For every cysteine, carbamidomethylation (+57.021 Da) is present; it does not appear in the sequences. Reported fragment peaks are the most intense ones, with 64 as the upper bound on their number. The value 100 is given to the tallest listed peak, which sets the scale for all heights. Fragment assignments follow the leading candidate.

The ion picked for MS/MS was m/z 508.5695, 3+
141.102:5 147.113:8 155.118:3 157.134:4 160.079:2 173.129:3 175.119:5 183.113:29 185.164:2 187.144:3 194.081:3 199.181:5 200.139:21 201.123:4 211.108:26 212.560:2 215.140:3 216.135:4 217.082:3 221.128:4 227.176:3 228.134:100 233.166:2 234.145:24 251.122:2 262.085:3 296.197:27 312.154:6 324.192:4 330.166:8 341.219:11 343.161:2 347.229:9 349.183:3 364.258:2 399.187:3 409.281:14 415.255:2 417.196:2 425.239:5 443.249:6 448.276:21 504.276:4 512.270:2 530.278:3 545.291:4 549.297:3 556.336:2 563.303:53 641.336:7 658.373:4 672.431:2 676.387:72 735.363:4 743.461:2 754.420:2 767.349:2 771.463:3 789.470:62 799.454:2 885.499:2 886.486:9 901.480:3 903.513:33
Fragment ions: 175.119 y1, 262.085 b2, 504.276 y4, 641.336 y5, 754.420 y6, 901.480 y7
Sequence: TCMTEFLHSLER
Confidence: good, 90%
Modifications: only the fixed ones
Monoisotopic mass: 1522.6908 Da
Error: -2.7 ppm
Backbone bonds with an ion: 6 of 11
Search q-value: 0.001
Another precursor seems to contribute: LNILDTLSK (2+, m/z 508.80): 147.113 y1, 228.134 b2, 234.145 y2, 341.219 b3, 347.229 y3, 448.276 y4, 563.303 y5, 676.387 y6, 789.470 y7, 903.513 y8

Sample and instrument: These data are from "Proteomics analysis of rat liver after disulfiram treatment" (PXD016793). Species of origin: Rattus norvegicus. The protease used was trypsin. The instrument in this experiment was Q Exactive; ions were fragmented by HCD.